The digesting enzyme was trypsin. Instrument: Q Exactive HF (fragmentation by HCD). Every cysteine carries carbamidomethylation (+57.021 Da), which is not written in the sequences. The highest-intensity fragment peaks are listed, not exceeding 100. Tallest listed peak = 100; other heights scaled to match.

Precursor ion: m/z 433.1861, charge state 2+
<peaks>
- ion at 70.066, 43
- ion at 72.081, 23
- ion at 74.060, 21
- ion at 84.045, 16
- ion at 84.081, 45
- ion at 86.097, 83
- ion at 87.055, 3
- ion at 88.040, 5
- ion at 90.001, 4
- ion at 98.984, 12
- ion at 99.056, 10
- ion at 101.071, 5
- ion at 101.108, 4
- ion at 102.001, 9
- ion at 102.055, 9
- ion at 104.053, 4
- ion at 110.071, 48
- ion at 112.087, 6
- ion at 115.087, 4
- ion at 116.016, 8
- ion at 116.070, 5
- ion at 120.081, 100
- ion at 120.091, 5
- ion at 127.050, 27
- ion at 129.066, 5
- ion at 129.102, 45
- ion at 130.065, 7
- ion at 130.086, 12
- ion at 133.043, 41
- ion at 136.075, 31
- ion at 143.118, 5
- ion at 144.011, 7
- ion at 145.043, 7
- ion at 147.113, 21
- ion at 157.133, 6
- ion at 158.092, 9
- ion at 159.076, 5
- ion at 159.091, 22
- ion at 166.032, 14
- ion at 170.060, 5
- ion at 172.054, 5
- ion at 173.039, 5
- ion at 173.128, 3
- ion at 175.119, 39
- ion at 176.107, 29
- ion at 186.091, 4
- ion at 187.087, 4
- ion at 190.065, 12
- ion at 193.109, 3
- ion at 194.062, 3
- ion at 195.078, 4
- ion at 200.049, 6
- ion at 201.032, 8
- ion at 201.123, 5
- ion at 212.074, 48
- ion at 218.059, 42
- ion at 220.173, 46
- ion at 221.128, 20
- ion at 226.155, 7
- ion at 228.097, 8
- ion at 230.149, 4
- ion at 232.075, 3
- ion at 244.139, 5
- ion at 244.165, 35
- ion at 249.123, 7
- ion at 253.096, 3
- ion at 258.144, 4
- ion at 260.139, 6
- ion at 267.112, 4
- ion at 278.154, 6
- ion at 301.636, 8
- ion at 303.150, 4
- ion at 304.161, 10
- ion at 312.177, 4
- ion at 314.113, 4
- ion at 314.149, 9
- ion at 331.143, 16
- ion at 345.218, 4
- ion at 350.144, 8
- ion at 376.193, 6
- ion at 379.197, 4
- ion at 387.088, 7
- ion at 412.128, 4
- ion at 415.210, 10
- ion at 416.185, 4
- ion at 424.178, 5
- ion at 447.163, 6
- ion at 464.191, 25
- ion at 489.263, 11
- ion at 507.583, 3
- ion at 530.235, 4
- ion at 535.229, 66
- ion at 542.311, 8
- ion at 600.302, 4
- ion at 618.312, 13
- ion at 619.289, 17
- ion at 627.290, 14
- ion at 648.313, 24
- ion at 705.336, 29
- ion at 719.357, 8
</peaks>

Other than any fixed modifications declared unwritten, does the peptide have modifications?
No, there is none to report.

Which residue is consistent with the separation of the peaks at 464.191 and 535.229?
The residue matching the gap of 71.038 is alanine (A), residue mass 71.037.

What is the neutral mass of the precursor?
By the relation M = (m/z − 1.00728) × 2, M is 864.358 Da.

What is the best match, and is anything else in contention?
CGLACER (firm, 99%)

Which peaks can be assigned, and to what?
175.119: y1
304.161: y2
464.191: y3
535.229: y4
648.313: y5
705.336: y6
218.059: b2
331.143: b3
158.092: y1-NH3
447.163: y3-NH3
200.049: b2-H2O
133.043: a1
190.065: a2
303.150: a3
424.178: prec-H2O(2+)
84.045: Imm-E-H2O
86.097: Imm-L/I
102.055: Imm-E
112.087: Imm-R-NH3

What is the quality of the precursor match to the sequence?
That is an error of -0.6 ppm, since the calculated m/z is 433.1864.